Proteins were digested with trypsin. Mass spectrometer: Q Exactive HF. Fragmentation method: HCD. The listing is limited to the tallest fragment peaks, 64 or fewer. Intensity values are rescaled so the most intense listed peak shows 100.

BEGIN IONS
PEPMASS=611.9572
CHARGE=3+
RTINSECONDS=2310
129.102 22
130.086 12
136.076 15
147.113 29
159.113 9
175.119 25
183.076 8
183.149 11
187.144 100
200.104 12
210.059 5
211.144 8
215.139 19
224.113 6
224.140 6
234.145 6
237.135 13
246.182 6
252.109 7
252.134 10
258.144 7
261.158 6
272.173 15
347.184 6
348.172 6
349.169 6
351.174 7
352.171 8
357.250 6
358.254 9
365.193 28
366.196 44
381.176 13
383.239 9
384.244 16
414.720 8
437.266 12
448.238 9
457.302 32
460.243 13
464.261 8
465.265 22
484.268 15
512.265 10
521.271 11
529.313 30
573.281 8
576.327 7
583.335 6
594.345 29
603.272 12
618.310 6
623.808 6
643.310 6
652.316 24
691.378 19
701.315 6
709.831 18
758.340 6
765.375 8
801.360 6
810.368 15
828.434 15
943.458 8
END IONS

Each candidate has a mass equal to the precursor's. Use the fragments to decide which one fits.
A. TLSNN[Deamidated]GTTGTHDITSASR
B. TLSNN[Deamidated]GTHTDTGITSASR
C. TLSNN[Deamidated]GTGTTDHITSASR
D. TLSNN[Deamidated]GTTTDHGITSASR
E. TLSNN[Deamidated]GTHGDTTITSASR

Answer: D (TLSNN[Deamidated]GTTTDHGITSASR). Matched ions (b and y): 8 for A, 9 for B, 8 for C, 12 for D and 8 for E.

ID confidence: almost certain
Labelled peaks:
m/z 175.119: y1+
m/z 187.144: a2+
m/z 215.139: b2+
m/z 252.134: y5-H2O++
m/z 414.720: y8++
m/z 521.271: y5+
m/z 573.281: y11++
m/z 623.808: y12++
m/z 643.310: y13-H2O++
m/z 652.316: y13++
m/z 691.378: y7+
m/z 701.315: y14-NH3++
m/z 709.831: y14++
m/z 758.340: y15-NH3++
m/z 801.360: y16-H2O++
m/z 810.368: y16++
m/z 828.434: y8+
m/z 943.458: y9+